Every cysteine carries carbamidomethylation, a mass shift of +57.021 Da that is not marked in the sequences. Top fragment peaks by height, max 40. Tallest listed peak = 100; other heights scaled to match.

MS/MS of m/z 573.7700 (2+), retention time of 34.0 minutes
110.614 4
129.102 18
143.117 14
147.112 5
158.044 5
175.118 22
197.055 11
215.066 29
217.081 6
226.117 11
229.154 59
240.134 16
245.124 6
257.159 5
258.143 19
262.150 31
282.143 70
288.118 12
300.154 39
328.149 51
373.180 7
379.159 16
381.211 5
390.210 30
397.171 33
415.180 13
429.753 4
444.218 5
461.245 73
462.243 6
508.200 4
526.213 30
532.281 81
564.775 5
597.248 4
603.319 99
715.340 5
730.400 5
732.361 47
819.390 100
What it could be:
* (+42.01)-DGLSEAAAQSR | 99%
PTMs: acetylation on the N-terminus | Calculated monoisotopic mass: 1145.5313 Da | Intensity explained: 77% | Bond coverage: 10 of 10 | Protein match: Bifunctional coenzyme A synthase (COASY, Q13057) | Protein positions: 504-514 | Residues whose order the peaks leave open: none
Peaks accounted for: 175.118 [y1], 262.150 [y2], 390.210 [y3], 461.245 [y4], 532.281 [y5], 603.319 [y6], 732.361 [y7], 819.390 [y8], 158.044 [b1], 215.066 [b2], 328.149 [b3], 415.180 [b4], 245.124 [y2-NH3], 373.180 [y3-NH3], 444.218 [y4-NH3], 715.340 [y7-NH3], 197.055 [b2-H2O], 397.171 [b4-H2O], 526.213 [b5-H2O], 597.248 [b6-H2O], 300.154 [a3], 217.081 [internal-SE], 240.134 [internal-GLS-H2O], 258.143 [internal-GLS], 288.118 [internal-SEA]

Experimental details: The sample was obtained from Homo sapiens. Protein digestion was performed with trypsin. Precursor fragmentation: HCD.